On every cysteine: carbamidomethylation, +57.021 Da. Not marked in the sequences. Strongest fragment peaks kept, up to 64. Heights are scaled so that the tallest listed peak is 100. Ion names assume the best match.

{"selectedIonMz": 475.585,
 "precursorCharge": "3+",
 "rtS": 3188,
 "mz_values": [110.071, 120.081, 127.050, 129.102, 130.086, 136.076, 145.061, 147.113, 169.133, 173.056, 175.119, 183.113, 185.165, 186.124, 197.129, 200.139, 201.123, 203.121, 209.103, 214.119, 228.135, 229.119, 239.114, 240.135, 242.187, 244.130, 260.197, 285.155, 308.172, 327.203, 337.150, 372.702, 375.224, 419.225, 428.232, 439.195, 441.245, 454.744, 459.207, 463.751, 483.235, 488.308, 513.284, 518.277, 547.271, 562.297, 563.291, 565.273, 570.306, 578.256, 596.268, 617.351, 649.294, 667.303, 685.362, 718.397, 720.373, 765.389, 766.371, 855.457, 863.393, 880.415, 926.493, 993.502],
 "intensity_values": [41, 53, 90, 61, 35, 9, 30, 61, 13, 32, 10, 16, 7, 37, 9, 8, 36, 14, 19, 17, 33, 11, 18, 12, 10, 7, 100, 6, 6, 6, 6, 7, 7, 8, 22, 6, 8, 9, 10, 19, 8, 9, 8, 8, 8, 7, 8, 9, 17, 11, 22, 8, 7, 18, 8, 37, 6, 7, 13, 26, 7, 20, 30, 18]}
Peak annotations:
y1 +K	147.113
y2 +L	260.197
y3 +D	375.224
y4 +I	488.308
y5 +E	617.351
y6 +T	718.397
y7 +H	855.457
y7^2+	428.232
y8 +A	926.493
y8^2+	463.751
y9^2+ +V	513.284
y10^2+ +N	570.306
b2 +GD	173.056
y1-18	129.102
y1-17	130.086
y2-18	242.187
y7-18^2+	419.225
y8-18^2+	454.744
a2	145.061
int NV-28	186.124
int LN-28	200.139
int DL-28	201.123
int AH	209.103
int NV	214.119
int LN	228.135
int DL	229.119
int HT	239.114
int NVA	285.155
int VAH	308.172
int LNV	327.203
int AHTE	439.195
int TEID	459.207
imm(H)	110.071
Possible sequences:
1) GDLNVAHTEIDLK (near certain)
PTMs: none
Calculated mass: 1423.7307 Da
Matched intensity: 64%
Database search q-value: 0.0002
Cleavage: one end was not made by the enzyme
Stretches of unproven order: G1-D2

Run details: The proteins had been digested by trypsin. The mass spectrometer used was Orbitrap Exploris 480, with HCD as the fragmentation method.